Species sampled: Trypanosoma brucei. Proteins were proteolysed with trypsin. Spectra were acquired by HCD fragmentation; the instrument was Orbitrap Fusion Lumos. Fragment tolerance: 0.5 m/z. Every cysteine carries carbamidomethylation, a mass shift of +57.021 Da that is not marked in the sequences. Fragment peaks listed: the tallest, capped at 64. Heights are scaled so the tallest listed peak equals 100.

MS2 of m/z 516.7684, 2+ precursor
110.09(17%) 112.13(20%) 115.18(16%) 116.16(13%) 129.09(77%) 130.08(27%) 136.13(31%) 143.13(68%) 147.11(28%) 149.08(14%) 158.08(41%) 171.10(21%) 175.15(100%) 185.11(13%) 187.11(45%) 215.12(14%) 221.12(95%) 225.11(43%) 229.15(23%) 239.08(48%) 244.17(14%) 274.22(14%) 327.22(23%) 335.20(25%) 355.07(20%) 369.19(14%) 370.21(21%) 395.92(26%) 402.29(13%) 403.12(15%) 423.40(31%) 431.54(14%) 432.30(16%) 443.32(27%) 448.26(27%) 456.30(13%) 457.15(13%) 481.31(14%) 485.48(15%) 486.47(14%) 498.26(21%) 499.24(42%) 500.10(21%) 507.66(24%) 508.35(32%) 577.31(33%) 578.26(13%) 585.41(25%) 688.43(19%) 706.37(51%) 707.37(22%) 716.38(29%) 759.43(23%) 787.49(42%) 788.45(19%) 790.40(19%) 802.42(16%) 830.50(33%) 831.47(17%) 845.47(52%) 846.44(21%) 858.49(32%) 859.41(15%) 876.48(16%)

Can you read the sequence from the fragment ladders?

The neutral mass is 1031.522 Da for the 2+ precursor at m/z 516.7684.

The y-ion series, read from the C-terminus, with a start of 19.018 (water plus a proton):
y1 175.15: +156.13 = R
y? 448.26: +273.11 = a gap that fits C(+57.02) + L/I, or S + W (order open)
y? 577.31: +129.05 = E
y? 706.37: +129.06 = E
From the last y ion to the whole peptide (MH+): 326.16 = perhaps Y + Y

Take a proton (1.007) as the start and read the b series from the N-terminus:
b2 171.10: +170.09 = a gap that fits A + V, or G + L/I (order open)
b3 327.22: +156.12 = R
b4 456.30: +129.08 = E
b5 585.41: +129.11 = E
b6 716.38: +130.97 = M
b7 787.49: +71.11 = A
b8 858.49: +71.00 = A
Subtract the last b ion from the whole peptide (MH+, less water): 156.03 = R

What the steps support is [170.09 Da]REEMAAR; they leave the rest open.

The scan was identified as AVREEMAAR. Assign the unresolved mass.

Gap 170.09 -> AV (170.106)
Peptide mass: 1031.518 Da (calculated).

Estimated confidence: 0.99
Peak labels:
a2: 143.13
b2: 171.10
y1: 175.15
y4²⁺: 225.11
y2-NH3: 229.15
b3: 327.22
y4: 448.26
b4: 456.30
y8²⁺: 481.31
p-H2O²⁺: 507.66
y5: 577.31
y5 isotope: 578.26
b5: 585.41
a6 or y6-H2O: 688.43
y6: 706.37
y6 isotope: 707.37
b6: 716.38
a7: 759.43
b7: 787.49
b7 isotope: 788.45
b8: 858.49
b8 isotope: 859.41